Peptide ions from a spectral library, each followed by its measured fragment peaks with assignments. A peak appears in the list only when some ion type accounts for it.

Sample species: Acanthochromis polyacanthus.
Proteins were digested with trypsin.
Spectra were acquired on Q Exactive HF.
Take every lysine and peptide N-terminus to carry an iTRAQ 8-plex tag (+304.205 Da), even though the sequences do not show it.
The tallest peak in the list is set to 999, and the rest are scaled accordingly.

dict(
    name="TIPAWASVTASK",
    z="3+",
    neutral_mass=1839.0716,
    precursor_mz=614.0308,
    m_z=[145.098, 159.092, 173.092, 305.210, 355.176, 406.253, 451.318, 501.331, 519.342, 538.348, 609.387, 687.433, 710.433, 873.509, 944.536, 1013.564],
    relInt=[104, 999, 99, 189, 142, 184, 449, 145, 755, 425, 233, 620, 384, 133, 105, 172],
    assignment=["int(TA-28)", "Imm-W", "int(TA)", "intact tag", "int(PAW)", "b(1)", "y(1)", "b(2)-18", "b(2)", "y(2)", "y(3)", "b(4)", "y(4)", "b(5)", "b(6)", "b(7)-18"]
)
Estimated confidence: 99%

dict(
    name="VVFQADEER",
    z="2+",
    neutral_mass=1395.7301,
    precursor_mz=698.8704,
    m_z=[112.087, 158.092, 175.119, 304.162, 376.290, 404.279, 433.205, 503.348, 894.398, 964.526, 993.462, 1075.556],
    relInt=[129, 160, 999, 417, 136, 779, 356, 214, 265, 242, 456, 113],
    assignment=["Imm-R-17", "y(1)-17", "y(1)", "y(2)", "a(1)", "b(1)", "y(3)", "b(2)", "y(7)", "b(6)", "y(8)", "b(7)-18"]
)
Estimated confidence: 99%

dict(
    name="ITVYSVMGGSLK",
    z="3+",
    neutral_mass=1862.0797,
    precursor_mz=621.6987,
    m_z=[104.053, 136.076, 305.210, 418.293, 451.316, 519.343, 564.402, 618.407, 765.476, 850.491, 868.506],
    relInt=[352, 382, 363, 340, 999, 89, 200, 155, 148, 212, 92],
    assignment=["Imm-M", "Imm-Y", "intact tag", "b(1)", "y(1)", "b(2)", "y(2)", "b(3)", "y(5)", "b(5)-18", "b(5)"]
)
Estimated confidence: 99%